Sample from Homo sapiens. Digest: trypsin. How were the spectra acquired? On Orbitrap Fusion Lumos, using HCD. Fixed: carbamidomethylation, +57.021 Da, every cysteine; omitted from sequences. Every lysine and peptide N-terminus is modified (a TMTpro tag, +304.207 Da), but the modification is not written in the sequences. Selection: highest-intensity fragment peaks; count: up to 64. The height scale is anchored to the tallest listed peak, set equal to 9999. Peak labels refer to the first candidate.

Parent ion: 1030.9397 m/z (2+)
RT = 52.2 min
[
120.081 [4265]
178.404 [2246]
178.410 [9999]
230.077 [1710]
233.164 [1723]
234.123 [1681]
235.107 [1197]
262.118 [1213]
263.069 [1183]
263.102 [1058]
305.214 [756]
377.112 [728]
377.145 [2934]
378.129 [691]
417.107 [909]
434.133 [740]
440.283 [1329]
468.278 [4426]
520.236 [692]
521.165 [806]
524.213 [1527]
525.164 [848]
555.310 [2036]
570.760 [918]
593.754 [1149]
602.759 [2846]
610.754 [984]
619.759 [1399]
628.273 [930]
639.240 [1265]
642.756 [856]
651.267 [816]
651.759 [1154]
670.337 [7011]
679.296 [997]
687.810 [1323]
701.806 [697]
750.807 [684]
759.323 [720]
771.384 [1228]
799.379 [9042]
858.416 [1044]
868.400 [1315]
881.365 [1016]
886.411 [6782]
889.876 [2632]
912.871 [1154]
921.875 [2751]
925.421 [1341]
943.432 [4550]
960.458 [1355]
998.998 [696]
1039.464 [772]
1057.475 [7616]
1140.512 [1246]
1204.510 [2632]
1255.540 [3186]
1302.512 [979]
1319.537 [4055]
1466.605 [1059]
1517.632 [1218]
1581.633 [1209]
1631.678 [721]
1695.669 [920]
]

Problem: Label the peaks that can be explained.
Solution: b1 +Y (468.28) | b2 +S (555.31) | b3 +D (670.34) | b4 +E (799.38) | b5 +S (886.41) | b6 +G (943.43) | b7 +N (1057.48) | b8 +M(+15.99) (1204.51) | b9 +D (1319.54) | b10 +F (1466.61) | b11 +D (1581.63) | b12 +N (1695.67) | b5-H2O (868.40) | b6-H2O (925.42) | b7-H2O (1039.46) | b8-CH4SO (1140.51) | b9-CH4SO (1255.54) | b9-NH3 (1302.51) | b11-CH4SO (1517.63) | b12-CH4SO (1631.68) | a1 (440.28) | a4 (771.38) | a5 (858.42) | internal DN (230.08) | internal NF-CO (234.12) | internal DF-CO (235.11) | internal NF (262.12) | internal M(+15.99)D (263.07) | internal DF (263.10) | internal NM(+15.99)D (377.11) | internal FDN (377.15) | internal DFD (378.13) | internal GNM(+15.99)D (434.13) | internal FDNF (524.21) | internal M(+15.99)DFD (525.16) | Imm-F (120.08) | intact tag (305.21)

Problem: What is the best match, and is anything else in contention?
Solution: YSDESGNM(+15.99)DFDNFIS
ID confidence: confident

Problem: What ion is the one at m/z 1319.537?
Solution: That peak, m/z 1319.537, is b9: the first 9 residues (YSDESGNMD), charge 1+.

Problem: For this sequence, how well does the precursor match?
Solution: Computed m/z 1030.9394, giving +0.3 ppm error.